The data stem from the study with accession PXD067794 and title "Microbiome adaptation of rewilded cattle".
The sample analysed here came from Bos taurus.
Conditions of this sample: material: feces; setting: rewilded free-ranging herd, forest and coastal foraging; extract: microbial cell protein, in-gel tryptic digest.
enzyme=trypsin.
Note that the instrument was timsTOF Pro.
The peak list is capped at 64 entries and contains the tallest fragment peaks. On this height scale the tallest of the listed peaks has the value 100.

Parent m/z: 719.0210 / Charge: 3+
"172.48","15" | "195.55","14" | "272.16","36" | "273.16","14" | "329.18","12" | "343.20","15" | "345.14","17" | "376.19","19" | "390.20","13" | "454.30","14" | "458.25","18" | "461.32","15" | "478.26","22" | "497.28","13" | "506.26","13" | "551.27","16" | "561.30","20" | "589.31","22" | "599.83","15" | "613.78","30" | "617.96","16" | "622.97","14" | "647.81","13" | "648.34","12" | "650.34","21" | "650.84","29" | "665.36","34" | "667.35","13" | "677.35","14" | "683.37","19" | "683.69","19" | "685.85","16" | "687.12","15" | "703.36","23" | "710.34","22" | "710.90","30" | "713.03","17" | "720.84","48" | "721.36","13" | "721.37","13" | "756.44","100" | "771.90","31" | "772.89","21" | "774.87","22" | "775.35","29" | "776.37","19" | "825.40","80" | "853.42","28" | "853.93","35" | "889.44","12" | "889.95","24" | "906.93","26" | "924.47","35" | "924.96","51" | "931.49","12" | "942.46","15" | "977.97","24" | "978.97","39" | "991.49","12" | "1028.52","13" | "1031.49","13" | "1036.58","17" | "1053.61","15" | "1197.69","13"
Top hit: SLAAYTAAC(cam)QAAGM(diox)AVKPWR
Est. probability: 0.35
Marked peaks: 272.16 is b3 | 343.20 is b4 | 458.25 is y3 | 478.26 is a5 | 506.26 is b5 | 551.27 is y10-NH3++ | 589.31 is b6-H2O | 713.03 is prec-H2O+++ | 774.87 is y14++ | 825.40 is y15++ | 906.93 is y16++ | 942.46 is y17++ | 977.97 is y18++